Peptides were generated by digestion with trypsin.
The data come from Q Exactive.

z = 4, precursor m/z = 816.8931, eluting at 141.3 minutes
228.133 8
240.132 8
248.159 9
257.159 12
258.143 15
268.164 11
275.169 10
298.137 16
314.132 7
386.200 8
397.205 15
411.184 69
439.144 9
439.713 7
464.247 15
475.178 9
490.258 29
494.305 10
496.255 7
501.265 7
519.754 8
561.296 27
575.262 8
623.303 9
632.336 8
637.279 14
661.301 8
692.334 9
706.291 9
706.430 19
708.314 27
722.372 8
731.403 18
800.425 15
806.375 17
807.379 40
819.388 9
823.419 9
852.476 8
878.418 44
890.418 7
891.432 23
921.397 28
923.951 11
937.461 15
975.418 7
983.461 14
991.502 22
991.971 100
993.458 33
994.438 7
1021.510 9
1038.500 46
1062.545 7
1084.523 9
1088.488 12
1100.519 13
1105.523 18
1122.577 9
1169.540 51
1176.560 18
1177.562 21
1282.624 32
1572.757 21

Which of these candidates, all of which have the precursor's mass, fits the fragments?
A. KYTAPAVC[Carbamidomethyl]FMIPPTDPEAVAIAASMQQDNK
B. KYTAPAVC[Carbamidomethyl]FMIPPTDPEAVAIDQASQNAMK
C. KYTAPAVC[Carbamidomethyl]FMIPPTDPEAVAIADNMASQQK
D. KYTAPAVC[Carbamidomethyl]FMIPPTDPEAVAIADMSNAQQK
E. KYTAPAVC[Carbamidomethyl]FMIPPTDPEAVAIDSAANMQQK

Answer C: KYTAPAVC[Carbamidomethyl]FMIPPTDPEAVAIADNMASQQK.

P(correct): 0.90
Fragment matches: 240.132 int APA, 257.159 y2-H2O, 258.143 y2-NH3, 268.164 int PAV, 275.169 y2, 298.137 int PEA, 314.132 int PTD, 386.200 y3-NH3, 397.205 int PEAV, 411.184 int PPTD, 439.144 int C[Carbamidomethyl]FM, 464.247 b4, 490.258 y4, 519.754 b9++, 561.296 b5, 575.262 int PAVC[Carbamidomethyl]F, 632.336 b6, 637.279 int PPTDPE, 692.334 y6, 731.403 b7, 806.375 y7, 891.432 b8, 921.397 y8, 975.418 y9-NH3, 983.461 y19-NH3++, 991.971 y19++, 1038.500 b9, 1088.488 y10-NH3, 1105.523 y10, 1169.540 b10, 1176.560 y11, 1177.562 y11 13C, 1282.624 b11, 1572.757 y15